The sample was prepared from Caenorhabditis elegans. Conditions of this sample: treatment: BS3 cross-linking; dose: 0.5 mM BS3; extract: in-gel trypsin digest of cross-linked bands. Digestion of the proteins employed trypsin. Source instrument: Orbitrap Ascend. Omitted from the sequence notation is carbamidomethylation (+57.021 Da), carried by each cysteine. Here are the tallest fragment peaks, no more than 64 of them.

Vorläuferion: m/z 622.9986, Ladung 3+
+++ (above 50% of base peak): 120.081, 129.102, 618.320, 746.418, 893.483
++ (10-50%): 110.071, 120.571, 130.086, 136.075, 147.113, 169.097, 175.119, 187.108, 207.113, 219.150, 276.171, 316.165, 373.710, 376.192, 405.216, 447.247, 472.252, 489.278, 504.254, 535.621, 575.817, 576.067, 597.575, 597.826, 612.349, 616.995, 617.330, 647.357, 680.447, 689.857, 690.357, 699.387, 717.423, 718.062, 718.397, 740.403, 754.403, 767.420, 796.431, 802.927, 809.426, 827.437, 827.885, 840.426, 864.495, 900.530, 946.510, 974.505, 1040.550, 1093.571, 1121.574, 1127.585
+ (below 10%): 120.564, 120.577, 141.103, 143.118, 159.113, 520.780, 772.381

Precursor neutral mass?
Neutral mass = 3 × (m/z − 1.00728) = 1865.974 Da.

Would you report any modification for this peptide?
No modifications to list.

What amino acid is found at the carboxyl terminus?
Arginine [R].

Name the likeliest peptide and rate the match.
AVRDVAQSFFKELNSR
Reliability: 0.99

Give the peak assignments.
y1 at 175.119, y3 at 376.192, y4 at 489.278, y5 at 618.320, y6 at 746.418, y6(2+) at 373.710, y7 at 893.483, y7(2+) at 447.247, y8 at 1040.550, y8(2+) at 520.780, y9 at 1127.585, b6 at 612.349, b7 at 740.403, b8 at 827.437, b9 at 974.505, b10 at 1121.574, b12(2+) at 689.857, y4-17 at 472.252, y14-17(2+) at 840.426, b8-18 at 809.426, b8-18(2+) at 405.216, a2 at 143.118, a9 at 946.510, prec-18(3+) at 616.995, prec-17(3+) at 617.330, internal-FK at 276.171, F immonium at 120.081, b12(2+) isotope at 690.357